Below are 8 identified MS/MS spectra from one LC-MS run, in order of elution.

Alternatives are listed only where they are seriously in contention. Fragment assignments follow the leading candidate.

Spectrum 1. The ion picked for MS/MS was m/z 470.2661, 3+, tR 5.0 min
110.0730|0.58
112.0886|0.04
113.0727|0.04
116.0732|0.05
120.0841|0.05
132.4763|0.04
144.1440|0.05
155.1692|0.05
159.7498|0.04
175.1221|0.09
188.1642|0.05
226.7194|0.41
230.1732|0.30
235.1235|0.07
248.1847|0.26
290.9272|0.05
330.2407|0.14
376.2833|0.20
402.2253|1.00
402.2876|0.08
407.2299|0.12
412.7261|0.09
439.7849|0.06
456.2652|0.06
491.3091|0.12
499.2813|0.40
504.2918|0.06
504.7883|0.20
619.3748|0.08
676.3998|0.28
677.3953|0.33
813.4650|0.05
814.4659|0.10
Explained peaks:
376.2833	y1
491.3091	y2
619.3748	y3
676.3998	y4
813.4650	y5
407.2299	y5(2+)
504.2918	y7(2+)
402.2253	b2
499.2813	b3
235.1235	internal PH
110.0730	immonium H
230.1732	tag ion
Ranked matches: {"(tmt)-GDPPHGQDK(tmt)": 0.99}

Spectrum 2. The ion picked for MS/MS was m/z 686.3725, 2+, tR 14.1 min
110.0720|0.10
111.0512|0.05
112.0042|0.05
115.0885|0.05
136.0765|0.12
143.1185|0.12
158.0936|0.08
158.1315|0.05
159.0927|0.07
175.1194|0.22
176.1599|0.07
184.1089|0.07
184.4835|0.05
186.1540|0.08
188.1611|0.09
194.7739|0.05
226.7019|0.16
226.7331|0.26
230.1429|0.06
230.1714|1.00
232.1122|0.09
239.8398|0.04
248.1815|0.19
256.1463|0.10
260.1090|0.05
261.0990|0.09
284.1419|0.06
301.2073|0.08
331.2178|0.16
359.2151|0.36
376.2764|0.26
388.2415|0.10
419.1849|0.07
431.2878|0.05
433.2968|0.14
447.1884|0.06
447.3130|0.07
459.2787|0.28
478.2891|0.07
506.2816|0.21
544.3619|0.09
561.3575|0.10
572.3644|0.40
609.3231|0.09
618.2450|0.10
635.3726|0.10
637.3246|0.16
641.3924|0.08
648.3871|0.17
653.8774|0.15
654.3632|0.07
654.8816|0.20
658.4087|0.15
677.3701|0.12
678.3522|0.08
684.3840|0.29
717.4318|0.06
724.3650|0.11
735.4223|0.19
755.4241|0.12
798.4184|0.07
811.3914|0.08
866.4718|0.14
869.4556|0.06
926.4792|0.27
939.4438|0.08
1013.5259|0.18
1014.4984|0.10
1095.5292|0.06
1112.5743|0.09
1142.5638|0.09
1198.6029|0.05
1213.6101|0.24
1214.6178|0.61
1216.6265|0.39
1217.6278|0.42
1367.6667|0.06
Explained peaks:
376.2764	y1
433.2968	y2
561.3575	y3
648.3871	y4
735.4223	y5
866.4718	y6
1013.5259	y7
359.2151	b1
506.2816	b2
637.3246	b3
724.3650	b4
811.3914	b5
939.4438	b6
331.2178	a1
478.2891	a2
609.3231	a3
677.3701	precursor-H2O(2+)
230.1714	tag ion
Ranked matches: {"(tmt)-EFMSSQGK(tmt)": 0.90}

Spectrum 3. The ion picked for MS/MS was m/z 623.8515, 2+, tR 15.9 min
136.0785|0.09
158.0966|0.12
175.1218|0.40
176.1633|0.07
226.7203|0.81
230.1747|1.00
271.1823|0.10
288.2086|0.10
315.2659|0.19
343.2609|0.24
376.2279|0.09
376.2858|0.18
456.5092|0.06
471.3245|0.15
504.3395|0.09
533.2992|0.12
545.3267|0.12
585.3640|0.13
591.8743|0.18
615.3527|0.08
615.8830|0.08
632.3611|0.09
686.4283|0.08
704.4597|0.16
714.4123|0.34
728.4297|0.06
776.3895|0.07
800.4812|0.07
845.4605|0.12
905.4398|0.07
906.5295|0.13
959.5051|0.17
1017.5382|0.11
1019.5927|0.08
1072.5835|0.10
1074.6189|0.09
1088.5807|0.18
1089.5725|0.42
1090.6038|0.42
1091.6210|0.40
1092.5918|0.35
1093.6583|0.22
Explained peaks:
175.1218	y1
288.2086	y2
533.2992	y4
776.3895	y6
343.2609	b1
471.3245	b2
585.3640	b3
714.4123	b4
845.4605	b5
959.5051	b6
1072.5835	b7
158.0966	y1-NH3
271.1823	y2-NH3
315.2659	a1
615.3527	precursor-NH3(2+)
230.1747	tag ion
Ranked matches: {"(tmt)-LQNEMNLR": 0.99}

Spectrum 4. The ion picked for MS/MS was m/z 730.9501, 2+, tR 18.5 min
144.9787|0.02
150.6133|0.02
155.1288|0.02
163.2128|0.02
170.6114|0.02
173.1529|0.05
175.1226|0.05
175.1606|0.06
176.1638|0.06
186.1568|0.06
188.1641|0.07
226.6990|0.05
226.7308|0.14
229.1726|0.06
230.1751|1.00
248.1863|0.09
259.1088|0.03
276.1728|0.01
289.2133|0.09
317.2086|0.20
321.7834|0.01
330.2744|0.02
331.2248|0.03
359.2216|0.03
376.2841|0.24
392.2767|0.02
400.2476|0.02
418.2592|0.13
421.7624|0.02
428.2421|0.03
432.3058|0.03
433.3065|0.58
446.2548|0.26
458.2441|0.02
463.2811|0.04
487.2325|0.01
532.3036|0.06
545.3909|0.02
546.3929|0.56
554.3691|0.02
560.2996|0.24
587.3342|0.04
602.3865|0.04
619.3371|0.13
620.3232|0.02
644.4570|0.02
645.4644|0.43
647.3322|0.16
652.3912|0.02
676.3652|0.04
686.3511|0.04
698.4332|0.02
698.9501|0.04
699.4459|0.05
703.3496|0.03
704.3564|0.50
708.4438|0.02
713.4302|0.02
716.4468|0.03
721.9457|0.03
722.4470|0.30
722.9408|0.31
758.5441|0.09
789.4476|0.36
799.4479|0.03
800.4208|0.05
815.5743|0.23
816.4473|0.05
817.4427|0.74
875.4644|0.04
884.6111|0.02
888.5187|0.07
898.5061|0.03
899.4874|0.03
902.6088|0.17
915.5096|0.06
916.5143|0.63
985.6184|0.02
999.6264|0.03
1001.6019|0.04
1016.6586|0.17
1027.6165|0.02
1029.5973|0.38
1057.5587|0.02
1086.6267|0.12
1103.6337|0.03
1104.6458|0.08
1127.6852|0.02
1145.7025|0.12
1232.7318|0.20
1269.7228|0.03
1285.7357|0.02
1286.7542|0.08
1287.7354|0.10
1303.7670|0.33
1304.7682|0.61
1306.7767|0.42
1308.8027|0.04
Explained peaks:
376.2841	y1
433.3065	y2
546.3929	y3
645.4644	y4
758.5441	y5
815.5743	y6
902.6088	y7
1016.6586	y8
317.2086	b1
816.4473	b6
999.6264	y8-NH3
1127.6852	y9-NH3
428.2421	b2-NH3
686.3511	b5-NH3
898.5061	b7-NH3
289.2133	a1
721.9457	precursor-H2O(2+)
722.4470	precursor-NH3(2+)
259.1088	internal NSG
230.1751	tag ion
722.9408	precursor-NH3(2+)+i
Ranked matches: {"(tmt)-SQNSGLVLGK(tmt)": 0.99}

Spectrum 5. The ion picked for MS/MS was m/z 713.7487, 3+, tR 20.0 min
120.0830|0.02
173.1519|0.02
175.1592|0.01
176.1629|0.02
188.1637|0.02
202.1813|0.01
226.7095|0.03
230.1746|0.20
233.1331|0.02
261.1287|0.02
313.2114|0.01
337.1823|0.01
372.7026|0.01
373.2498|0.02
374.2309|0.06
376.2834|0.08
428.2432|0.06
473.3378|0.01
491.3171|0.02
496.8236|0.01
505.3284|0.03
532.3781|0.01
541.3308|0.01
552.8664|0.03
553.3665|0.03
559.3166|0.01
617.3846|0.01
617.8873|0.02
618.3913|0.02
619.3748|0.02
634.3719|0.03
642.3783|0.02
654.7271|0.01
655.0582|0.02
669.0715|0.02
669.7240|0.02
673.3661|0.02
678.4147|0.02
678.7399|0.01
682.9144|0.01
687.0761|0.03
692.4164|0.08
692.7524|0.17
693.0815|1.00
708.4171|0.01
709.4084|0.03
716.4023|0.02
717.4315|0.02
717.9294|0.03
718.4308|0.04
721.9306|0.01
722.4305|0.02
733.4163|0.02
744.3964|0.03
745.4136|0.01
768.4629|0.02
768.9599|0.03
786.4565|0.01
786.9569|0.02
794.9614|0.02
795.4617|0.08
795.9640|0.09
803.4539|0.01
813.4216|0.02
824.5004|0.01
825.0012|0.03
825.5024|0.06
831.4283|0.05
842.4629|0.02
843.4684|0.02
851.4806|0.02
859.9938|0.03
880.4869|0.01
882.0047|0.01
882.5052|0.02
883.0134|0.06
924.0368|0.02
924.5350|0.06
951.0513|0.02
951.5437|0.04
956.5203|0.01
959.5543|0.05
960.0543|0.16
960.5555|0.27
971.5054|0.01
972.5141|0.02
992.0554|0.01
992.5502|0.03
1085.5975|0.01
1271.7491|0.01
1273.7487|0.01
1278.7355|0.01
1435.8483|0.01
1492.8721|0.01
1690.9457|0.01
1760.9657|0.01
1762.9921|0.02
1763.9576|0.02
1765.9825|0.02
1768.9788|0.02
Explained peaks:
376.2834	y1
505.3284	y2
634.3719	y3
552.8664	y5(2+)
617.3846	y6(2+)
717.4315	y8(2+)
824.5004	y10(2+)
882.0047	y11(2+)
1763.9576	b11
708.4171	y8-H2O(2+)
428.2432	b2-CH4SO
541.3308	b3-CH4SO
642.3783	b4-CH4SO
842.4629	b6-CH4SO
971.5054	b7-CH4SO
692.4164	precursor-CH4SO(3+)
230.1746	tag ion
553.3665	y5(2+)+i
692.7524	precursor-CH4SO(3+)+i
843.4684	b6-CH4SO+i
882.5052	y11(2+)+i
Ranked matches: {"(tmt)-M(ox)DLTAEELK(tmt)EEK(tmt)": 0.90}
Likely also present: (tmt)-SQNNASPYVAFNQDK(tmt) (3+), giving y2 491.3171, b3 559.3166, y3 619.3748, b4 673.3661, y4 733.4163, b5 744.3964, b6 831.4283, y5 880.4869

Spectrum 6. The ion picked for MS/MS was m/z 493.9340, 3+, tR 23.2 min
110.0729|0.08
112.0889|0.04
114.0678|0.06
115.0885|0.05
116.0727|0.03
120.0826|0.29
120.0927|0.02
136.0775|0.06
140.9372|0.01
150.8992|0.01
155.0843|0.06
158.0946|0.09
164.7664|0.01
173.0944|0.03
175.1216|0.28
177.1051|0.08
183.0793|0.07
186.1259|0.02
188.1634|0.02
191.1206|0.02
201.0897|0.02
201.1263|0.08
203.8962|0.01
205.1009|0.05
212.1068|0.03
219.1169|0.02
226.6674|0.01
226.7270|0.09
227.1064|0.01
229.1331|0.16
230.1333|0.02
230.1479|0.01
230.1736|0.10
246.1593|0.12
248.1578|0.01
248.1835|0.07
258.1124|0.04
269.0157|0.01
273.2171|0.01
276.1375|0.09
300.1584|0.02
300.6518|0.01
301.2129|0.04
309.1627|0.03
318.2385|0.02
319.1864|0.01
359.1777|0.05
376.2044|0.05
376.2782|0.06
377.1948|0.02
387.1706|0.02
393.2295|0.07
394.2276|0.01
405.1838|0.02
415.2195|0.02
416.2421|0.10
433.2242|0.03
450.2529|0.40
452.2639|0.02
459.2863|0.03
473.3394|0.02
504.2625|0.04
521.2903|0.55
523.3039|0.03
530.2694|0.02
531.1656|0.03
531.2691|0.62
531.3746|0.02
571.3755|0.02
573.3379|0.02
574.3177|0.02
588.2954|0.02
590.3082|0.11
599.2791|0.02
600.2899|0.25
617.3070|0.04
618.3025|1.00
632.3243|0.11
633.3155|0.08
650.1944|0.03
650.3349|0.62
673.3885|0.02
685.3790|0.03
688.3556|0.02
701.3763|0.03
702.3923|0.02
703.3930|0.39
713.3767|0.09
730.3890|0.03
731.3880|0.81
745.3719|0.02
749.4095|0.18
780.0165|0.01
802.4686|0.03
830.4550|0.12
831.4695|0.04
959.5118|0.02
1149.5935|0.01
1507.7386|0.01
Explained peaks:
175.1216	y1
246.1593	y2
393.2295	y3
450.2529	y4
521.2903	y5
650.3349	y6
749.4095	y7
301.2129	b1
416.2421	b2
531.2691	b3
618.3025	b4
731.3880	b5
830.4550	b6
959.5118	b7
158.0946	y1-NH3
229.1331	y2-NH3
376.2044	y3-NH3
433.2242	y4-NH3
504.2625	y5-NH3
632.3243	y6-H2O
633.3155	y6-NH3
600.2899	b4-H2O
713.3767	b5-H2O
273.2171	a1
590.3082	a4
703.3930	a5
802.4686	a6
173.0944	internal EA-CO
177.1051	internal GF-CO
183.0793	internal EA-H2O
191.1206	internal FA-CO
201.0897	internal EA
201.1263	internal SL
205.1009	internal GF
219.1169	internal FA
258.1124	internal EAG
276.1375	internal AGF
300.1584	internal VEA
405.1838	internal EAGF
415.2195	internal DSLV
112.0889	immonium R-NH3
120.0826	immonium F
230.1736	tag ion
230.1333	y2-NH3+i
394.2276	y3+i
831.4695	b6+i
Ranked matches: {"(tmt)-ADDSLVEAGFAR": 0.99}

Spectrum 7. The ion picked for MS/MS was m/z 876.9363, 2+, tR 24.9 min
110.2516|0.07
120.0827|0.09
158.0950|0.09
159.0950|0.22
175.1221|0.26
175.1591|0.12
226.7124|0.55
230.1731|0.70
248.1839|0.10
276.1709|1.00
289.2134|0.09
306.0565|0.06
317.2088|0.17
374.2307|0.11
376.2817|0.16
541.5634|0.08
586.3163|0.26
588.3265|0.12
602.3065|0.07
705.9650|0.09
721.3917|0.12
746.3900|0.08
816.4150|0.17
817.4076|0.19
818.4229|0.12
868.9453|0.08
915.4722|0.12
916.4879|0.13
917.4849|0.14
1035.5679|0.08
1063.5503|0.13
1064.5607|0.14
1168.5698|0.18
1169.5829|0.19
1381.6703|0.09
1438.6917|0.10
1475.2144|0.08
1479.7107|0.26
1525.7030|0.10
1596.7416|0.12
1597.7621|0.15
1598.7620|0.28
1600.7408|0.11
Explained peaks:
175.1221	y1
276.1709	y2
317.2088	b1
374.2307	b2
586.3163	b4
816.4150	b6
915.4722	b7
158.0950	y1-NH3
289.2134	a1
120.0827	immonium F
159.0950	immonium W
230.1731	tag ion
916.4879	b7+i
917.4849	b7+2i
Ranked matches: {"(tmt)-SGPDTEVFWNDTR": 0.99}

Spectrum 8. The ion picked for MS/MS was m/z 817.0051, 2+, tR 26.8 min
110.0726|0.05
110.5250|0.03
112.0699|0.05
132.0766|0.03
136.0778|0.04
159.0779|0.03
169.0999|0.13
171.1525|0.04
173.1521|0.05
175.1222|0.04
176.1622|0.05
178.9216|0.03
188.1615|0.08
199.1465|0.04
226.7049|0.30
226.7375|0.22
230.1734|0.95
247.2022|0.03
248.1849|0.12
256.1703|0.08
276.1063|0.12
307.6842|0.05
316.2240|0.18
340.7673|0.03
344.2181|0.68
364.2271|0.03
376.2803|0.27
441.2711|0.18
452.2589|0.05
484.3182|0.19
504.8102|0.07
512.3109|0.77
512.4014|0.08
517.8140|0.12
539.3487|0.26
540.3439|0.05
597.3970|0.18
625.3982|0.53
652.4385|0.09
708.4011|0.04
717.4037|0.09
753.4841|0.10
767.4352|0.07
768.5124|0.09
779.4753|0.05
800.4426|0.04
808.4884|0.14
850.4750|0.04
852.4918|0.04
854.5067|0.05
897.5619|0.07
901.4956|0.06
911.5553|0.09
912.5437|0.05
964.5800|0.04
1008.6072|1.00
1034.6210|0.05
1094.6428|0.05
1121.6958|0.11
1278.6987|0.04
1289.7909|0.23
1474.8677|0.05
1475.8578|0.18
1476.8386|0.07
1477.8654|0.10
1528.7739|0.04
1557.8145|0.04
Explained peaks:
376.2803	y1
539.3487	y2
652.4385	y3
753.4841	y4
911.5553	y6
1008.6072	y7
504.8102	y7(2+)
1121.6958	y8
1289.7909	y10
344.2181	b1
441.2711	b2
512.3109	b3
625.3982	b4
779.4753	b6
316.2240	a1
484.3182	a3
597.3970	a4
808.4884	precursor-NH3(2+)
159.0779	internal GT
169.0999	internal PA
136.0778	immonium Y
230.1734	tag ion
540.3439	y2+i
912.5437	y6+i
Ranked matches: {"(tmt)-NPALPGTTLYK(tmt)": 0.99}

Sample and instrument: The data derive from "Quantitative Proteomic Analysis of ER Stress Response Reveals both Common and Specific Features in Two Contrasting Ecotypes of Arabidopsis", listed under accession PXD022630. The biological material was derived from Arabidopsis thaliana. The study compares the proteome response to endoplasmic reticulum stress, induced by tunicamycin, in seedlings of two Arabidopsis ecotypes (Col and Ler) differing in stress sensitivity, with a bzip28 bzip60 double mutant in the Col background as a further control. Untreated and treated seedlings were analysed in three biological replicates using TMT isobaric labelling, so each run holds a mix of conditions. The sample: material: whole seedlings. Protein cleavage by trypsin. MS2 spectra: HCD, acquired on Q Exactive.